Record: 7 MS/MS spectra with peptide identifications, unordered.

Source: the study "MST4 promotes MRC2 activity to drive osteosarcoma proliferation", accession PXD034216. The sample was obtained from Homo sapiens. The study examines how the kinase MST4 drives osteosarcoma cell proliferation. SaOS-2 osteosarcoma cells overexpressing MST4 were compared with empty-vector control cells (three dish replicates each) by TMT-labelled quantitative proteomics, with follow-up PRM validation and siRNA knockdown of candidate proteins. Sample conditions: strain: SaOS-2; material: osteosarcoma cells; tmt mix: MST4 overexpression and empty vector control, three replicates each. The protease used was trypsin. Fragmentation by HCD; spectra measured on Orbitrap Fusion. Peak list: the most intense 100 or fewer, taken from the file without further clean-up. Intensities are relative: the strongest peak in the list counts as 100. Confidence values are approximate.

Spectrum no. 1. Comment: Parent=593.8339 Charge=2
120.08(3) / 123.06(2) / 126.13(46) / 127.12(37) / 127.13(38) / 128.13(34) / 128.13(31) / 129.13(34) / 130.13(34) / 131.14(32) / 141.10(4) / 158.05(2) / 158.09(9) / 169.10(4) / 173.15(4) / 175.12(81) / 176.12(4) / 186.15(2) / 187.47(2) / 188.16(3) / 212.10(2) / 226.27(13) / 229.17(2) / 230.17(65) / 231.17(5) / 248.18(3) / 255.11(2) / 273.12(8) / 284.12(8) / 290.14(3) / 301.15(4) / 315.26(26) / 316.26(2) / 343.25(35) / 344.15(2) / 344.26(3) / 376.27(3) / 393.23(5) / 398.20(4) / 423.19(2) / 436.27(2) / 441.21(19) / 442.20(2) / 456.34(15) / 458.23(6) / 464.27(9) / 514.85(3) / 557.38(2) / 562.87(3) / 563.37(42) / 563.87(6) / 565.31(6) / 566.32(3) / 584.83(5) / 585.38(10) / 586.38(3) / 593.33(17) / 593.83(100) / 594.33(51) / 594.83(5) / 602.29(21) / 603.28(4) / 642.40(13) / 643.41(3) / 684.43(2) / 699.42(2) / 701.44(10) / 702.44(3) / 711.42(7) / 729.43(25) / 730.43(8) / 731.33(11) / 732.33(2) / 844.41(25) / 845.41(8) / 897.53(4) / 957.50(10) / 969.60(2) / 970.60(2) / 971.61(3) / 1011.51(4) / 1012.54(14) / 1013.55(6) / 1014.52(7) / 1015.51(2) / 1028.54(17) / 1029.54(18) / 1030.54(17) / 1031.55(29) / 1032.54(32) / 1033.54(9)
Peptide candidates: {"[+229.1629]-IIEGSPADR": "99%"}
Molecular formula: C48[13C]4H88N13[15N]O17 | Monoisotopic mass: 1185.6556 Da | From protein: Membrane-associated guanylate kinase, WW and PDZ domain-containing protein 1 (MAGI1, Q96QZ7) | Stretches of unproven order: P6-A7
Identified fragments: reporter ion 126.13, reporter ion 127.12, reporter ion 127.13, reporter ion 128.13, reporter ion 128.13, reporter ion 129.13, reporter ion 130.13, reporter ion 131.14, int PA-CO 141.10, y1-NH3 158.09, int PA 169.10, y1 175.12, y1 13C 176.12, intact tag 230.17, intact tag 13C 231.17, y2-NH3 273.12, int PAD 284.12, y2 290.14, a1 315.26, a1 13C 316.26, b1 343.25, y3-NH3 344.15, b1 13C 344.26, y4-NH3 441.21, b2 456.34, y4 458.23, a3 557.38, precursor-H2O++ 584.83, b3 585.38, b3 13C 586.38, precursor++ 593.83, precursor++ 13C 594.33, precursor++ 13C2 594.83, y6 602.29, b4 642.40, b4 13C 643.41, a5 701.44, a5 13C 702.44, b5-H2O 711.42, b5 729.43, b5 13C 730.43, y7 731.33, y7 13C 732.33, y8 844.41, b7 897.53, b8 1012.54, b8 13C 1013.55

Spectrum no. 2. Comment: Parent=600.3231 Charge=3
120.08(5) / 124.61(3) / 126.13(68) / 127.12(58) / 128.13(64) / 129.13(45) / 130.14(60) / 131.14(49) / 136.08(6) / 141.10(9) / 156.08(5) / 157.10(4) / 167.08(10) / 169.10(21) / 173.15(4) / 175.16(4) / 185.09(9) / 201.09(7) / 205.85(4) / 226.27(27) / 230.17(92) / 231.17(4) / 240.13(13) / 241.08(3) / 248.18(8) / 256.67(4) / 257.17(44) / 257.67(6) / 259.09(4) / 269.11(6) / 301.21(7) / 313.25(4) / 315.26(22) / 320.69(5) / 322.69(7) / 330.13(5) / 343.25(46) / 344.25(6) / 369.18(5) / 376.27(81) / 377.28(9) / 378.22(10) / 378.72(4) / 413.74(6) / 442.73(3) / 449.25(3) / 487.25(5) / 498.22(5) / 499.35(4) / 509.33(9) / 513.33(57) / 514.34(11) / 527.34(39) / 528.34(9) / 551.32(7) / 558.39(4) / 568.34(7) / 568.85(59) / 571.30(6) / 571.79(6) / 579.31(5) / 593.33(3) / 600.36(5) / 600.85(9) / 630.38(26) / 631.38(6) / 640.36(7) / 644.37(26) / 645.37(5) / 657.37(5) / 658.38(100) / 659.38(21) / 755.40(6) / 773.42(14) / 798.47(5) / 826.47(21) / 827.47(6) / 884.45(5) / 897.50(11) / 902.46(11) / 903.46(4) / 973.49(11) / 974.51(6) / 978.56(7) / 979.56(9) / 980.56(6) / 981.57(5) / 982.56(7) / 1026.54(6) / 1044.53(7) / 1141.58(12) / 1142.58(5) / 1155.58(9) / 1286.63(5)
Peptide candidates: {"[+229.1629]-LPSMPAAEEMHK[+229.1629]": "99%"}
Molecular formula: C73[13C]8H133N17[15N]2O22S2 | Monoisotopic mass: 1797.9523 Da | From protein: Protein ITPRID2 (ITPRID2, P28290) | Stretches of unproven order: P2-S3
Identified fragments: reporter ion 126.13, reporter ion 127.12, reporter ion 128.13, reporter ion 129.13, reporter ion 130.14, reporter ion 131.14, int PA-CO 141.10, int PS-CO 157.10, int PS-H2O 167.08, int PA 169.10, int PS 185.09, int AE 201.09, intact tag 230.17, intact tag 13C 231.17, int PAA 240.13, int EE-H2O 241.08, y2++ 257.17, y2++ 13C 257.67, int EE 259.09, int MH 269.11, a1 315.26, y3++ 322.69, int AEE 330.13, b1 343.25, b1 13C 344.25, int PAAE 369.18, y1 376.27, y1 13C 377.28, y5-H2O++ 442.73, y6++ 487.25, int PAAEE 498.22, a3 499.35, b3-H2O 509.33, y2 513.33, y2 13C 514.34, b3 527.34, y8++ 571.30, a4 630.38, a4 13C 631.38, b4-H2O 640.36, y3 644.37, y3 13C 645.37, b4 658.38, b4 13C 659.38, y4-H2O 755.40, y4 773.42, a6 798.47, b6 826.47, y5-H2O 884.45, b7 897.50, y5 902.46, y5 13C 903.46, y6 973.49, b8 1026.54, y7 1044.53, y8 1141.58, y8 13C 1142.58, b9 1155.58, b10 1286.63

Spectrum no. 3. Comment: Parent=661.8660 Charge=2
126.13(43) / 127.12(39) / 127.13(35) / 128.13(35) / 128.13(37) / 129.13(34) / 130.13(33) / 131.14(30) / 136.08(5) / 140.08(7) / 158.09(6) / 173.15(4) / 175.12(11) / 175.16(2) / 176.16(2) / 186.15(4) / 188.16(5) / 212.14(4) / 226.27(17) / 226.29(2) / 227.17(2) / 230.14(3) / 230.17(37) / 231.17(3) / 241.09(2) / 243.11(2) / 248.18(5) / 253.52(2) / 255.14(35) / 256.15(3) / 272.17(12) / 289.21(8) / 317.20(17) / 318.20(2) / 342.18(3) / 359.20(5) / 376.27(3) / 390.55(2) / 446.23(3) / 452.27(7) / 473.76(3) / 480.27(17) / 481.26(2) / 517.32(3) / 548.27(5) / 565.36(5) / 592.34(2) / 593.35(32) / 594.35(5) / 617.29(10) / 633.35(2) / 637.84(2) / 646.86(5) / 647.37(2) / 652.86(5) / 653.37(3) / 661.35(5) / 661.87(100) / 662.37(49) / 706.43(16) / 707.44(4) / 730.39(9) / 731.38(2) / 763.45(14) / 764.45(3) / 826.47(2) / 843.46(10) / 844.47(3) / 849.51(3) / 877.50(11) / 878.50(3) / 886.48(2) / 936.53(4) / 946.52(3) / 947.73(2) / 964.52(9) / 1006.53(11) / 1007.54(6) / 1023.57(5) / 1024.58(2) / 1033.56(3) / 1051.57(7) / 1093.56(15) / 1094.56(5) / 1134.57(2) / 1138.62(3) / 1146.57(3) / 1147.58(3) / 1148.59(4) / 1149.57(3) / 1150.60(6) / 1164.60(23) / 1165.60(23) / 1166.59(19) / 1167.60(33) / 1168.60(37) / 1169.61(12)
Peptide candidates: {"[+229.1629]-SYLLGNSSPR": "99%"}
Molecular formula: C55[13C]4H96N15[15N]O18 | Monoisotopic mass: 1321.7193 Da | From protein: Prelamin-A/C (LMNA, P02545) | Stretches of unproven order: none
Identified fragments: reporter ion 126.13, reporter ion 127.12, reporter ion 127.13, reporter ion 128.13, reporter ion 128.13, reporter ion 129.13, reporter ion 130.13, reporter ion 131.14, immonium Y 136.08, y1-NH3 158.09, y1 175.12, int LL 227.17, intact tag 230.17, intact tag 13C 231.17, y2-NH3 255.14, y2-NH3 13C 256.15, y2 272.17, a1 289.21, b1 317.20, b1 13C 318.20, y3-NH3 342.18, y3 359.20, y4 446.23, a2 452.27, b2 480.27, b2 13C 481.26, a3 565.36, b3 593.35, b3 13C 594.35, y6 617.29, precursor-H2O++ 652.86, precursor-H2O++ 13C 653.37, precursor++ 661.87, precursor++ 13C 662.37, b4 706.43, b4 13C 707.44, y7 730.39, b5 763.45, y8 843.46, y8 13C 844.47, b6 877.50, b6 13C 878.50, a7 936.53, b7-H2O 946.52, b7 964.52, y9 1006.53, y9 13C 1007.54, a8 1023.57, b8 1051.57

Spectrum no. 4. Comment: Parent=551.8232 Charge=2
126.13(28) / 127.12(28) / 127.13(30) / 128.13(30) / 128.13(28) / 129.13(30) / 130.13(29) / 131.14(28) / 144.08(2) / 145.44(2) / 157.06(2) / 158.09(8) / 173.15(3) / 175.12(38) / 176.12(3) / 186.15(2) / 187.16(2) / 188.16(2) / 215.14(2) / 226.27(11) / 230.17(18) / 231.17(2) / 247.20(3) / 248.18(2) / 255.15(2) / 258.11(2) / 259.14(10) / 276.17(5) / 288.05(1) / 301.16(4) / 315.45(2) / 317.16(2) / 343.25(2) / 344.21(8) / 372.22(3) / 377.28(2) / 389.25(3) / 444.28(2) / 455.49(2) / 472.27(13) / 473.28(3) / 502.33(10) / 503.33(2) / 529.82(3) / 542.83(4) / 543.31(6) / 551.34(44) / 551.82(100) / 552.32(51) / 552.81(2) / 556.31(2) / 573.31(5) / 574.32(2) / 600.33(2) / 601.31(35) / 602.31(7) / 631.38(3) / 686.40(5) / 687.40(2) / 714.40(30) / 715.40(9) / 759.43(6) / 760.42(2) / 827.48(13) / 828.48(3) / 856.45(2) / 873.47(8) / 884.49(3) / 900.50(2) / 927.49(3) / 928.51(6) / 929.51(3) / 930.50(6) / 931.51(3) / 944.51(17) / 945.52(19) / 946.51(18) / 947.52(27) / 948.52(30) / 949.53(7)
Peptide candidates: {"[+229.1629]-NQELLTR": "99%"}
Molecular formula: C44[13C]4H84N13[15N]O15 | Monoisotopic mass: 1101.6345 Da | From protein: Mitotic spindle assembly checkpoint protein MAD1 (MAD1L1, Q9Y6D9) | Stretches of unproven order: none
Identified fragments: reporter ion 126.13, reporter ion 127.12, reporter ion 127.13, reporter ion 128.13, reporter ion 128.13, reporter ion 129.13, reporter ion 130.13, reporter ion 131.14, y1-NH3 158.09, y1 175.12, y1 13C 176.12, int LT 215.14, intact tag 230.17, intact tag 13C 231.17, int QE 258.11, y2-NH3 259.14, y2 276.17, b1 344.21, y3-NH3 372.22, y3 389.25, a2 444.28, b2 472.27, b2 13C 473.28, y4 502.33, y4 13C 503.33, precursor-NH3++ 543.31, precursor++ 551.82, precursor++ 13C 552.32, a3 573.31, a3 13C 574.32, b3 601.31, b3 13C 602.31, y5 631.38, a4 686.40, a4 13C 687.40, b4 714.40, b4 13C 715.40, y6 759.43, b5 827.48, b5 13C 828.48

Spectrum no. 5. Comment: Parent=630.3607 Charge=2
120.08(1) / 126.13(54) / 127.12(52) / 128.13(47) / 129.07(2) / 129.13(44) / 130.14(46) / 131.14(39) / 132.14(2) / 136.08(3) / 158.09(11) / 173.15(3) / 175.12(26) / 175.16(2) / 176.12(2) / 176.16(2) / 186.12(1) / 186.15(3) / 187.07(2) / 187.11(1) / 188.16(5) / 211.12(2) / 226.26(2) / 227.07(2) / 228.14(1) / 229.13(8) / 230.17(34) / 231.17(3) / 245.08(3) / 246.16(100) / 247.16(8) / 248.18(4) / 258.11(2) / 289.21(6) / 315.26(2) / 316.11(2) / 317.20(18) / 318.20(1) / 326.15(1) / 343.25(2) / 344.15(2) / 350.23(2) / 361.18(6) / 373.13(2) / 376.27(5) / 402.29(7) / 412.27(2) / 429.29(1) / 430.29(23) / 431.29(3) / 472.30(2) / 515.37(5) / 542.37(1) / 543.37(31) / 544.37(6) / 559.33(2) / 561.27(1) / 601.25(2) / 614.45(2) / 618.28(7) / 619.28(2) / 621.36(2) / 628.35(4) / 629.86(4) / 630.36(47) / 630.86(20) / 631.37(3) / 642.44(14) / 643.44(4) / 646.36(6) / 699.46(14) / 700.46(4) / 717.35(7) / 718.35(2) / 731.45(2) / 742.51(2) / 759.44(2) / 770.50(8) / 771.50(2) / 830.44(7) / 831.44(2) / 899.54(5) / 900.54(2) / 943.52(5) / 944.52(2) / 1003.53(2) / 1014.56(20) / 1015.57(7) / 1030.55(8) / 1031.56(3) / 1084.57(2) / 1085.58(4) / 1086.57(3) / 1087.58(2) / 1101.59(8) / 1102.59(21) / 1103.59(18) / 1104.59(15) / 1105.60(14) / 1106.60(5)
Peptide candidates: {"[+229.1629]-SLLVGAEDAR": "99%"}
Molecular formula: C51[13C]4H95N14[15N]O18 | Monoisotopic mass: 1258.7084 Da | From protein: BBSome complex member BBS2 (BBS2, Q9BXC9) | Stretches of unproven order: none
Identified fragments: reporter ion 126.13, reporter ion 127.12, reporter ion 128.13, int GA 129.07, reporter ion 129.13, reporter ion 130.14, reporter ion 131.14, reporter ion 13C 132.14, y1-NH3 158.09, y1 175.12, y1 13C 176.12, int DA 187.07, int ED-H2O 227.07, y2-NH3 229.13, intact tag 230.17, intact tag 13C 231.17, int ED 245.08, y2 246.16, y2 13C 247.16, int GAE 258.11, a1 289.21, int AED 316.11, b1 317.20, b1 13C 318.20, y3-NH3 344.15, y3 361.18, int GAED 373.13, a2 402.29, b2-H2O 412.27, b2 430.29, b2 13C 431.29, a3 515.37, b3 543.37, b3 13C 544.37, y5 561.27, y6-NH3 601.25, y6 618.28, y6 13C 619.28, precursor-H2O++ 621.36, precursor++ 630.36, precursor++ 13C 630.86, precursor++ 13C2 631.37, b4 642.44, b4 13C 643.44, b5 699.46, b5 13C 700.46, y7 717.35, y7 13C 718.35, a6 742.51, b6 770.50, b6 13C 771.50, y8 830.44, y8 13C 831.44, b7 899.54, b7 13C 900.54, y9 943.52, y9 13C 944.52, b8 1014.56, b8 13C 1015.57

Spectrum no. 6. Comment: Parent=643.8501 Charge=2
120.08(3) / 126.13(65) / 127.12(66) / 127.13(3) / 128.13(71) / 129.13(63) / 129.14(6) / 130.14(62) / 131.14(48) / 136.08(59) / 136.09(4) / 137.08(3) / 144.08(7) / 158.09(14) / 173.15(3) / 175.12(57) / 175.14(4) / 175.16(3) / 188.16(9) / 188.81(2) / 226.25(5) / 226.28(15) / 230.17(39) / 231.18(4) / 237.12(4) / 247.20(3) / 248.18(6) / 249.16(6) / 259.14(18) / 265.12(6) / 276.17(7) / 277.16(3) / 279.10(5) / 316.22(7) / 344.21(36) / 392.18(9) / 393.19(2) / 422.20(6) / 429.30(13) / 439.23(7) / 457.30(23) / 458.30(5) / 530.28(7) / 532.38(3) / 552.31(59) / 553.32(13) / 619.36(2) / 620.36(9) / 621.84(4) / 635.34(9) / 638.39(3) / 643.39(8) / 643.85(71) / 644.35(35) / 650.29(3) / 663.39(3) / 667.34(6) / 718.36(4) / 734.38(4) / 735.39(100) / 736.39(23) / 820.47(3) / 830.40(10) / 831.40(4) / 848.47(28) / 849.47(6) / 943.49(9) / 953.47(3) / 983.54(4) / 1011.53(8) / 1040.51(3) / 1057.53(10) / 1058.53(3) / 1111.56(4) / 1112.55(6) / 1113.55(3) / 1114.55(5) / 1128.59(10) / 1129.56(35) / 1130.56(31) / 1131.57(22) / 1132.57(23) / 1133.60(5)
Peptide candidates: {"[+229.1629]-NLYDLYTR": "99%"}
Molecular formula: C56[13C]4H92N13[15N]O17 | Monoisotopic mass: 1285.6869 Da | From protein: Exocyst complex component 5 (EXOC5, O00471) | Stretches of unproven order: none
Identified fragments: reporter ion 126.13, reporter ion 127.12, reporter ion 127.13, reporter ion 128.13, reporter ion 129.13, reporter ion 129.14, reporter ion 130.14, reporter ion 131.14, immonium Y 136.08, immonium Y 13C 137.08, y1-NH3 158.09, y1 175.12, intact tag 230.17, intact tag 13C 231.18, int YT-CO 237.12, y2-NH3 259.14, int YT 265.12, y2 276.17, int YD 279.10, a1 316.22, b1 344.21, int LYD 392.18, int LYD 13C 393.19, y3-NH3 422.20, a2 429.30, y3 439.23, b2 457.30, b2 13C 458.30, y4 552.31, y4 13C 553.32, b3 620.36, precursor-NH3++ 635.34, precursor++ 643.85, precursor++ 13C 644.35, y5 667.34, b4-NH3 718.36, b4 735.39, b4 13C 736.39, y6 830.40, y6 13C 831.40, b5 848.47, b5 13C 849.47, y7 943.49, a6 983.54, b6 1011.53

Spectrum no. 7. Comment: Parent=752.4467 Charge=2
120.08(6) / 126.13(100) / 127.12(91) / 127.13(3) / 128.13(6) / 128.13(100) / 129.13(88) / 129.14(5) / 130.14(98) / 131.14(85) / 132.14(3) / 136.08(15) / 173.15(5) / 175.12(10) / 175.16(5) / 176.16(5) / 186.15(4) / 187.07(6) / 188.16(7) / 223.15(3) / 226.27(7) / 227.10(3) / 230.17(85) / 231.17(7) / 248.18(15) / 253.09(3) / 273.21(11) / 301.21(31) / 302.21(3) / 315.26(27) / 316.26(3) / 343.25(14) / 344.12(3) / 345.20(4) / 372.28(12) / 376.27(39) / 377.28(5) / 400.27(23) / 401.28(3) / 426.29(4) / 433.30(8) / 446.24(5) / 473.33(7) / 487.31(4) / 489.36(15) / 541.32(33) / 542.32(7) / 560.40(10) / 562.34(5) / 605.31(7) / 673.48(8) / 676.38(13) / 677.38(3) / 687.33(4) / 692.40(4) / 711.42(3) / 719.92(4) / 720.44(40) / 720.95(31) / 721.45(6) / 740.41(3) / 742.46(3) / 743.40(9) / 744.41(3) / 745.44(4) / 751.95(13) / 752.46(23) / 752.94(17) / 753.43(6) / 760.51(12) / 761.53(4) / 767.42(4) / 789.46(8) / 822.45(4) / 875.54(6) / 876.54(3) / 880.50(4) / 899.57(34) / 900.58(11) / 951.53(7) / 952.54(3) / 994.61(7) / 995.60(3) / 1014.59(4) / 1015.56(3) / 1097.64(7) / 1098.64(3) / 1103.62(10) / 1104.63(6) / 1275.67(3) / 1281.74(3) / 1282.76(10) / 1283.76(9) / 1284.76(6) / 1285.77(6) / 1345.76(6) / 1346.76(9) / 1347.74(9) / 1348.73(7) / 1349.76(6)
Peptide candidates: {"[+229.1629]-IM[+15.9949]DPEIALK[+229.1629]": "99%"}
Molecular formula: C62[13C]8H120N12[15N]2O19S | Monoisotopic mass: 1502.8784 Da | From protein: Cleavage stimulation factor subunit 2 tau variant (CSTF2T, Q9H0L4) | Stretches of unproven order: M2-D3, P4-E5
Identified fragments: reporter ion 126.13, reporter ion 127.12, reporter ion 127.13, reporter ion 128.13, reporter ion 128.13, reporter ion 129.13, reporter ion 129.14, reporter ion 130.14, reporter ion 131.14, reporter ion 13C 132.14, intact tag 230.17, intact tag 13C 231.17, a1 315.26, a1 13C 316.26, b1 343.25, y1 376.27, y1 13C 377.28, b2-CH4SO 426.29, y2 489.36, b3-CH4SO 541.32, b3-CH4SO 13C 542.32, y3 560.40, b3 605.31, y4 673.48, precursor-CH4SO++ 720.44, precursor-CH4SO++ 13C 720.95, precursor-CH4SO++ 13C2 721.45, y6 899.57, y6 13C 900.58, b7-CH4SO 951.53, y8-CH4SO 1097.64, y8-CH4SO 13C 1098.64